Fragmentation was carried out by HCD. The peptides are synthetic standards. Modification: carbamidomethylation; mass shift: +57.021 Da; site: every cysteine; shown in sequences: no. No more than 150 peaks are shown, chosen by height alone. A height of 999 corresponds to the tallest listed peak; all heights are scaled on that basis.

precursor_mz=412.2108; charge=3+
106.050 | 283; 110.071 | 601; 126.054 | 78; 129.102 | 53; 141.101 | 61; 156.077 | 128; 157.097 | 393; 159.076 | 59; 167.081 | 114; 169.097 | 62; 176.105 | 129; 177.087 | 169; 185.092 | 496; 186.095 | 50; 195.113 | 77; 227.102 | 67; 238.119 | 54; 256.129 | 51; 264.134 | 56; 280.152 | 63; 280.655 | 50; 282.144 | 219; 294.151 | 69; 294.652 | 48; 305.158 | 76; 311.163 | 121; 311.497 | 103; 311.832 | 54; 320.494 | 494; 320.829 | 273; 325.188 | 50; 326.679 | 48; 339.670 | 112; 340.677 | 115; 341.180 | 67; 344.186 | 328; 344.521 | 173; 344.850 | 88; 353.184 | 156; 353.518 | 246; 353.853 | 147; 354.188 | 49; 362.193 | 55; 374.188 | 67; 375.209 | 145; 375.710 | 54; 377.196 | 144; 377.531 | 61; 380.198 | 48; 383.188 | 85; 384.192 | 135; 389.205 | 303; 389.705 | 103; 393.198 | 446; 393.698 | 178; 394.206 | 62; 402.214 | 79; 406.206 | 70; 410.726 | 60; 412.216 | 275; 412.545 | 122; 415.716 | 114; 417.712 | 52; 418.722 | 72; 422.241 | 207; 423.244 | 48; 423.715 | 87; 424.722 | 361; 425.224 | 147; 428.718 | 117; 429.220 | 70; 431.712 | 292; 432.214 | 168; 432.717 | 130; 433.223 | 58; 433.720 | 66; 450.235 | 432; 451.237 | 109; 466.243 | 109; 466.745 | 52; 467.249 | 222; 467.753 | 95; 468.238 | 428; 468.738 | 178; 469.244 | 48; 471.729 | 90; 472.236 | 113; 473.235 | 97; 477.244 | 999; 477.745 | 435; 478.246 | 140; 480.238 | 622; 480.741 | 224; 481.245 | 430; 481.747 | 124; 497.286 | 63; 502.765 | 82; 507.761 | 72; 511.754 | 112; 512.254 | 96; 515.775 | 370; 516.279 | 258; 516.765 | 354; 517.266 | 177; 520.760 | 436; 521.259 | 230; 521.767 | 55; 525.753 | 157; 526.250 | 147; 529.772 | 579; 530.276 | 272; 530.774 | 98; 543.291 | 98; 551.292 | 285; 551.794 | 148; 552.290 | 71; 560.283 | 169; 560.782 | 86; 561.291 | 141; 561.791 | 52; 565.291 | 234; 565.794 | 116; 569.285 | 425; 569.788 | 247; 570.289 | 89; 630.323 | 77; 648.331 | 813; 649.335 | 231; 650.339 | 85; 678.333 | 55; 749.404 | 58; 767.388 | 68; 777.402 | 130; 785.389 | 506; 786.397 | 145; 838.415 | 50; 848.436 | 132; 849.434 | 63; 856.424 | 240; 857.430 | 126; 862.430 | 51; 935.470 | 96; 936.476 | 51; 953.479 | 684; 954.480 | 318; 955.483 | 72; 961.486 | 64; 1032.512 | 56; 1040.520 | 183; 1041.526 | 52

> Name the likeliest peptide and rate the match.
PPSPAHSREVAS
Chance of being right: 0.99

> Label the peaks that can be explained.
y1: 106.05
y2: 177.09
y6: 648.33
y7: 785.39
y7^2: 393.20
y8: 856.42
y8^2: 428.72
y9: 953.48
y9^2: 477.24
y10: 1040.52
y10^2: 520.76
y11^2: 569.29
b2: 195.11
b3: 282.14
b5: 450.24
b6^2: 294.15
b8^2: 415.72
b9^2: 480.24
b10^2: 529.77
b11^2: 565.29
y2-18: 159.08
y5-18: 543.29
y6-18: 630.32
y7-18^2: 384.19
y8-18: 838.42
y9-18: 935.47
y9-18^2: 468.24
y10-18^2: 511.75
y11-18^2: 560.28
b3-18: 264.13
b9-17^2: 471.73
a5: 422.24
precursor-18^3: 406.21
int(PA-28): 141.10
int(PS-28): 157.10
int(PS-18): 167.08
int(PA): 169.10
int(PS): 185.09
int(SPA-18): 238.12
int(SPA): 256.13
int(PSPA): 353.18
int(PAHSRE): 678.33
immonium H: 110.07
int(PS)+i: 186.10
b6^2+i: 294.65
int(PSPA)+i: 354.19
y7^2+i: 393.70
a5+i: 423.24
y8^2+i: 429.22
b5+i: 451.24
y9-18^2+i: 468.74
y9^2+i: 477.75
y9^2+2i: 478.25
b9^2+i: 480.74
y10-18^2+i: 512.25
y10^2+i: 521.26
b10^2+i: 530.28
b10^2+2i: 530.77
y11-18^2+i: 560.78
b11^2+i: 565.79
y11^2+i: 569.79
y11^2+2i: 570.29
y6+i: 649.34
y6+2i: 650.34
y7+i: 786.40
y8+i: 857.43
y9-18+i: 936.48
y9+i: 954.48
y9+2i: 955.48
y10+i: 1041.53

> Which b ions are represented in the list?
b2, b3, b5, b6, b8, b9, b10 and b11.